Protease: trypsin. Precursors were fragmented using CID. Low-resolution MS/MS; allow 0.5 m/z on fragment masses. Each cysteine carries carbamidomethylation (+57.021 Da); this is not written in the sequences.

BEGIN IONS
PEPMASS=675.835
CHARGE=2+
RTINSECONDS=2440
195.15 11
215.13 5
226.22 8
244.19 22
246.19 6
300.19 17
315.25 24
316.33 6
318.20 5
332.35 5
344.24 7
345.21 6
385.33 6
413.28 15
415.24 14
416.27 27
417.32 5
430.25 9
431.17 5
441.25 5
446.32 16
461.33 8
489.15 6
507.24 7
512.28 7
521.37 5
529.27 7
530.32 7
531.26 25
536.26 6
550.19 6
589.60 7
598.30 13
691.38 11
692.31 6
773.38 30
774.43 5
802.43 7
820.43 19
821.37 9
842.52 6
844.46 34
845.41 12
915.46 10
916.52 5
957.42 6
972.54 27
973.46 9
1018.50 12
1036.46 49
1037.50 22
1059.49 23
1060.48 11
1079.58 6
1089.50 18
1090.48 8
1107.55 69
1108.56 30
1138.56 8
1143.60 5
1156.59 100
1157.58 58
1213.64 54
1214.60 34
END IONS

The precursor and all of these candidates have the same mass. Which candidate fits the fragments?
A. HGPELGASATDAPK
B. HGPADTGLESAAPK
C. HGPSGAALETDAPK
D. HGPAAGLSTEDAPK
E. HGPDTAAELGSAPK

C, sequence HGPSGAALETDAPK. Compare the matched b and y ions: 14 for A, 10 for B, 19 for C, 13 for D and 10 for E.

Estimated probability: 99%
Ion assignments: y2 (244.19); y3 (315.25); y4 (430.25); y5 (531.26); y7 (773.38); y8 (844.46); y9 (915.46); y10 (972.54); y11 (1059.49); y12 (1156.59); y13 (1213.64); b2 (195.15); b6 (507.24); b8 (691.38); b9 (820.43); b11 (1036.46); b12 (1107.55); y2-H2O (226.22); y4-NH3 (413.28); y12-H2O (1138.56); y13-H2O^2 (598.30); b6-H2O (489.15); b9-H2O (802.43); b11-H2O (1018.50); b12-H2O (1089.50); a12 (1079.58); b8 iso1 (692.31); y7 iso1 (774.43); b9 iso1 (821.37); y8 iso1 (845.41); y9 iso1 (916.52); y10 iso1 (973.46); b11 iso1 (1037.50); y11 iso1 (1060.48); b12-H2O iso1 (1090.48); b12 iso1 (1108.56); y12 iso1 (1157.58); y13 iso1 (1214.60)